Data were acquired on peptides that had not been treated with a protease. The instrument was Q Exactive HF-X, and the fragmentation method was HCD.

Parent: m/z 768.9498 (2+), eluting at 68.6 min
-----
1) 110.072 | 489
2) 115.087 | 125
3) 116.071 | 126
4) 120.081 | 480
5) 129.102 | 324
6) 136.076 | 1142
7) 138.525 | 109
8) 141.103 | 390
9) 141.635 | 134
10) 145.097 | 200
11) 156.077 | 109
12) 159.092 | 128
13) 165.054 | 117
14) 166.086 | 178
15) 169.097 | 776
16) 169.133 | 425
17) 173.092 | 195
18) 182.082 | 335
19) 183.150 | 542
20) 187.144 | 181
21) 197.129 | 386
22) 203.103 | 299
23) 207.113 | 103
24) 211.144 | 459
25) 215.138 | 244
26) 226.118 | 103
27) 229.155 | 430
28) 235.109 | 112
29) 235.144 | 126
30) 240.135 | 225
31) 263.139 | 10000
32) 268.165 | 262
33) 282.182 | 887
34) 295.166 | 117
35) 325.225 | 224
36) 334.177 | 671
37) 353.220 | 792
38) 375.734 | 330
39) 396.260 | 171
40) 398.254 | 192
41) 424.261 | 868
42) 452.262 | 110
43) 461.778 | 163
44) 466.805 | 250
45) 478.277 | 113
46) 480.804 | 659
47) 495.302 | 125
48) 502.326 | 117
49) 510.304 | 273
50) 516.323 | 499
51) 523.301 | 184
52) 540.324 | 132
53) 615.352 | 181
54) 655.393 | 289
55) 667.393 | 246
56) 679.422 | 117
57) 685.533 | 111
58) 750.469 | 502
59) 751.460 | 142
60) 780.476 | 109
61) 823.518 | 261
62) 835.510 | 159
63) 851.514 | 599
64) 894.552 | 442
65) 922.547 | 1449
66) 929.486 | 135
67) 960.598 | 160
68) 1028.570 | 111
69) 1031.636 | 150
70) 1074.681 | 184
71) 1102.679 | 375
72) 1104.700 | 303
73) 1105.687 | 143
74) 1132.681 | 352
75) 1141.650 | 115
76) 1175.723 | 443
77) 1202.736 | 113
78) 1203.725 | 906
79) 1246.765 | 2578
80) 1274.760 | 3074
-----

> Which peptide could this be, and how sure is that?
TAPVAARLAAPIAAPF
Estimated confidence: 99%

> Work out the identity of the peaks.
120.081 [imm(F)], 141.103 [internal-AP-CO], 145.097 [a2], 166.086 [y1], 169.097 [internal-AP], 169.133 [internal-PV-CO], 173.092 [b2], 183.150 [internal-PI-CO], 197.129 [internal-PV], 211.144 [internal-PI], 240.135 [internal-AAP], 263.139 [y2], 268.165 [internal-APV], 282.182 [internal-API], 334.177 [y3], 353.220 [internal-LAAP], 398.254 [internal-VAAR], 461.778 [b10^2], 495.302 [internal-PVAAR], 510.304 [b11^2], 615.352 [y6], 667.393 [b7], 780.476 [b8], 823.518 [a9], 851.514 [b9], 894.552 [a10], 922.547 [b10], 1132.681 [b12], 1175.723 [a13], 1203.725 [b13], 1246.765 [a14], 1274.760 [b14]